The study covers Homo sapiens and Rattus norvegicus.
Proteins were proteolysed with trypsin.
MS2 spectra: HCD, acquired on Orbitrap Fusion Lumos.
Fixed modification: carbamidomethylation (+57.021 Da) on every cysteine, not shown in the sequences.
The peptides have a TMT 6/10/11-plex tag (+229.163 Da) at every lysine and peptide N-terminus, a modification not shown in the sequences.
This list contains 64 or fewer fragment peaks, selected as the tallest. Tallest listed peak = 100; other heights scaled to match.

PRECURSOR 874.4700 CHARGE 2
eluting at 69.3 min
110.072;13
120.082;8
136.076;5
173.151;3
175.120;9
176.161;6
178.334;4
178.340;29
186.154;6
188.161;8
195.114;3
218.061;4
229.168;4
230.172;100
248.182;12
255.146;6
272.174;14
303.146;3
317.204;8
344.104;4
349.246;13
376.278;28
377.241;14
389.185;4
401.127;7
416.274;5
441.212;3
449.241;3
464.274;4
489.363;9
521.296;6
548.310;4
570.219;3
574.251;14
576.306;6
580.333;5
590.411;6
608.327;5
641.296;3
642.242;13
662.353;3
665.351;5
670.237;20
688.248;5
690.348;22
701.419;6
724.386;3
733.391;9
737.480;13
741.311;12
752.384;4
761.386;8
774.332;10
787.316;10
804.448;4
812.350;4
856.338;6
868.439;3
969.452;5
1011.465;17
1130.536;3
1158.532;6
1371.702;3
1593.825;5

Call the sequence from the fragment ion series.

At charge 2+, a precursor m/z of 874.4700 gives a neutral mass of 1746.925 Da.

y fragments, read from the C-terminus, starting with one water and one proton (19.018):
y1 376.278: +357.260 = K(+229.16)
y2 489.363: +113.085 = L/I
y3 590.411: +101.048 = T
y4 737.480: +147.069 = F
y 1371.702: +634.222 = residues left unassigned
Final y -> MH+: 376.23 = F with the terminal +229.16

b-ion ladder, read starting at the N-terminus, from a single proton (1.007):
b1 377.241: +376.234 = F with the terminal +229.16
b2 464.274: +87.033 = S
b3 521.296: +57.022 = G
b4 608.327: +87.031 = S
b5 665.351: +57.024 = G
b6 752.384: +87.033 = S
b 1011.465: +259.081 = tentatively C(+57.02) + V, or M + Q, order unknown
b 1158.532: +147.067 = F
What is left from the last b ion to MH+ less water: 571.39 = residues left unassigned

Result: FSGSGS(259.081 Da)FTLK, incomplete where a mass is shown. L stands for leucine or isoleucine, which have the same mass.

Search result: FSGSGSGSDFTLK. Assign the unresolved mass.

Gap 259.081 -> GSD (259.080)
Total: 1746.919 Da calculated, 1746.925 Da from the precursor.

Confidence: 99%
Peaks accounted for:
* 120.082 = imm F
* 230.172 = tag ion
* 349.246 = a1
* 376.278 = y1
* 377.241 = b1
* 464.274 = b2
* 489.363 = y2
* 521.296 = b3
* 580.333 = a4
* 590.411 = y3
* 608.327 = b4
* 665.351 = b5
* 724.386 = a6
* 737.480 = y4
* 752.384 = b6
* 1011.465 = b9
* 1130.536 = a10
* 1158.532 = b10
* 1371.702 = y12